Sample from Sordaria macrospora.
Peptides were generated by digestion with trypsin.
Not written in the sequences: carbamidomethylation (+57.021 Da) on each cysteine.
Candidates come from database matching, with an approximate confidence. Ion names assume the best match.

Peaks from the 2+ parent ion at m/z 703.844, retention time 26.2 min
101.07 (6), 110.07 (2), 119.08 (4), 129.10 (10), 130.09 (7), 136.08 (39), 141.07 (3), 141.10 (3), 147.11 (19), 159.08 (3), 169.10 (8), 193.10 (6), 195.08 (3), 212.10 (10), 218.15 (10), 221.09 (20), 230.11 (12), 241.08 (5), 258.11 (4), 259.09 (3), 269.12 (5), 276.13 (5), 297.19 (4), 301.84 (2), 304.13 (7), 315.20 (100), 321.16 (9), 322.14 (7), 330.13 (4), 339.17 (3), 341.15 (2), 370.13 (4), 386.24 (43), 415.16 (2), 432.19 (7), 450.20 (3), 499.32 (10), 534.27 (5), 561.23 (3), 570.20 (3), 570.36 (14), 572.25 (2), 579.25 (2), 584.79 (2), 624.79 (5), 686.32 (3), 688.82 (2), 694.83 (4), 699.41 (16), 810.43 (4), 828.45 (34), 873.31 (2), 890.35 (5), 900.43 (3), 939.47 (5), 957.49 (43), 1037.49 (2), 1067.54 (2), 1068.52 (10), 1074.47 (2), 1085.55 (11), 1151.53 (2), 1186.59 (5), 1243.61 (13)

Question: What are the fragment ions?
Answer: 315.20: y3; 386.24: y4; 957.49: y9; 136.08: immonium Y; 828.45: y8; 221.09: b2; 147.11: y1; 699.41: y7; 570.36: y6; 1243.61: y12; 230.11: int(TQ); 1085.55: y10; 218.15: y2; 499.32: y5; 129.10: y1-H2O; 212.10: int(TQ-H2O); 1068.52: y10-NH3; 169.10: int(AP); 322.14: b3; 130.09: y1-NH3; 432.19: b4-H2O; 304.13: b3-H2O; 101.07: immonium Q; 193.10: a2; 939.47: y9-H2O; 1186.59: y11; 534.27: y10-H2O++; 890.35: b8-H2O; 241.08: int(EE-H2O); 258.11: int(QE); 330.13: int(EEA); 297.19: y3-H2O; 810.43: y8-H2O; 259.09: int(EE); 561.23: b5-H2O; 141.07: int(GT-H2O); 159.08: int(GT); 141.10: int(AP-CO); 450.20: b4; 1074.47: b10-H2O; 584.79: y11-H2O++; 579.25: b5; 1067.54: y10-H2O

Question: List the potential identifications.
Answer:
* YGTQEEEALAPAK	very high

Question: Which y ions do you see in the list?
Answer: y1, y2, y3, y4, y5, y6, y7, y8, y9, y10, y11 and y12.

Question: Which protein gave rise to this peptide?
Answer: aspartate--tRNA ligase (SMACR_03897, A0A8S8ZSB5), residues 89 to 101.

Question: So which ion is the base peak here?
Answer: Peak at m/z 315.20, assigned y3: the last 3 residues (PAK), charge 1+.